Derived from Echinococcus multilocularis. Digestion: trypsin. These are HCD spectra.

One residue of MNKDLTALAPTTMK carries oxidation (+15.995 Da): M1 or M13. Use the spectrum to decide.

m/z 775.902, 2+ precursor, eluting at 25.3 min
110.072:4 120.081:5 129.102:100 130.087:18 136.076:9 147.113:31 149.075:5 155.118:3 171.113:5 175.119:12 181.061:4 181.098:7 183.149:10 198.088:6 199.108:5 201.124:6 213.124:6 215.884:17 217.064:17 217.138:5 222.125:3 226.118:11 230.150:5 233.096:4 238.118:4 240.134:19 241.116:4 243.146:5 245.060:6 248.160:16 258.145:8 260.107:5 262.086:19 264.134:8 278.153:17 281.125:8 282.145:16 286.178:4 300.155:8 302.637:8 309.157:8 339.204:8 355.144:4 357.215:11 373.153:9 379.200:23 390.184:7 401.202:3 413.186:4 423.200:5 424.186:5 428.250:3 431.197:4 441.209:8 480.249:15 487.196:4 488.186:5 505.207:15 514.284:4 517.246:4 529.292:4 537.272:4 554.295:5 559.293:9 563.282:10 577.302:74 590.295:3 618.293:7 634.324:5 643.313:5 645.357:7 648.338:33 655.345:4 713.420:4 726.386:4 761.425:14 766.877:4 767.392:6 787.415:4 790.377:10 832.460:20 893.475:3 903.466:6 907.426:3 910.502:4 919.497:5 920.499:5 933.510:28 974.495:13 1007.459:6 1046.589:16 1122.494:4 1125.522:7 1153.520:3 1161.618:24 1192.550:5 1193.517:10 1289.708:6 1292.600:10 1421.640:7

On the basis of y5 at 577.302, y6 at 648.338 and y9 at 933.510, the site that fits is M1, not M13. The peptide is M[Oxidation]NKDLTALAPTTMK; the site is M1.

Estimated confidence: very high, 99%
Labelled peaks: {"129.102": "y1-H2O", "577.302": "y5", "648.338": "y6", "147.113": "y1", "933.510": "y9", "1161.618": "y11", "379.200": "y3", "832.460": "y8", "262.086": "b2", "130.087": "y1-NH3", "278.153": "y2", "1046.589": "y10", "282.145": "int. PTT-H2O", "505.207": "b4", "480.249": "y4", "761.425": "y7", "974.495": "b9", "357.215": "int. KDL", "790.377": "b7", "559.293": "y5-H2O", "373.153": "b3-NH3", "300.155": "int. PTT", "441.209": "b4-CH4SO", "390.184": "b3", "645.357": "y12++", "181.098": "int. PT-H2O", "618.293": "b5", "245.060": "b2-NH3", "198.088": "b2-CH4SO", "903.466": "b8", "1289.708": "y12", "767.392": "p-NH3++", "171.113": "int. PT-CO", "199.108": "int. PT", "488.186": "b4-NH3", "243.146": "int. NK", "554.295": "b5-CH4SO", "487.196": "b4-H2O", "286.178": "int. LTA", "910.502": "b9-CH4SO", "431.197": "int. PTTM", "233.096": "int. TM", "655.345": "b6-CH4SO", "590.295": "a5", "401.202": "int. DLTA"}